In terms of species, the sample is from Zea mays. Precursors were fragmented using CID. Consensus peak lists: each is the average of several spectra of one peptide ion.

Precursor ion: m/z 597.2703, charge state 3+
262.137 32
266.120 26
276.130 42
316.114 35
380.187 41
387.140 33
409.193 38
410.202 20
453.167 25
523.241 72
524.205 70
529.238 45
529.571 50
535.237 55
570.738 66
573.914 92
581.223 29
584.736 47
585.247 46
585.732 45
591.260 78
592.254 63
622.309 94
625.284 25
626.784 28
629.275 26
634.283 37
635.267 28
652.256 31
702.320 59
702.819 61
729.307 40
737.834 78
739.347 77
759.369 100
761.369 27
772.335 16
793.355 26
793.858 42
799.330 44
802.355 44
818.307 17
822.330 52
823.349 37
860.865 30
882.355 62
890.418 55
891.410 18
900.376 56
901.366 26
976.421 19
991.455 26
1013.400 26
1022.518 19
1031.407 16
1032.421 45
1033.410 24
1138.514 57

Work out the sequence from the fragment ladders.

The precursor ion at m/z 597.2703 carries charge 3+, so its neutral mass is 1788.789 Da.

From the C-terminus, the y series, with water plus one proton (19.018) as its origin:
y2 262.137: +243.119 = perhaps D + K, or G + W, or R + S (order unknown)
y3 409.193: +147.056 = F
y4 523.241: +114.048 = N
y5 622.309: +99.068 = V
y6 759.369: +137.060 = H
y7 890.418: +131.049 = M
y8 991.455: +101.037 = T
y9 1138.514: +147.059 = F
From the end of the y ladder to the whole peptide (MH+): 651.28 = residues left unassigned

From a start of one proton (1.007), the b ions read from the N-terminal end:
b? 316.114: +315.107 = perhaps E + W (order unknown)
b? 387.140: +71.026 = A
b? 524.205: +137.065 = H
b? 652.256: +128.051 = Q
b? 799.330: +147.074 = F
b? 900.376: +101.046 = T
b? 1031.407: +131.031 = M

From these steps alone: {315.107}AHQFTMHVNF{243.119}.

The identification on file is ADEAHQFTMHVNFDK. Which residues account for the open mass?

315.107 Da is ADE, whose residues add up to 315.107.
243.119 Da is DK, whose residues add up to 243.122.
Calculated mass 1788.789 Da; observed 1788.789 Da.

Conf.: confident, 99%
Fragment ions: 262.137: y2, 409.193: y3, 523.241: y4, 622.309: y5, 759.369: y6, 380.187: y6++, 890.418: y7, 991.455: y8, 1138.514: y9, 702.320: y11++, 737.834: y12++, 802.355: y13++, 535.237: y13+++, 316.114: b3, 387.140: b4, 524.205: b5, 652.256: b6, 799.330: b7, 900.376: b8, 1031.407: b9, 584.736: b10++, 634.283: b11++, 822.330: b14++, 729.307: y12-NH3++, 793.355: y13-H2O++, 793.858: y13-NH3++, 882.355: b8-H2O, 1013.400: b9-H2O, 591.260: parent-H2O+++, 266.120: internal HQ, 276.130: internal QF, 453.167: internal DEAH, 410.202: y3 13C, 585.247: b10++ 13C, 702.819: y11++ 13C, 891.410: y7 13C, 901.366: b8 13C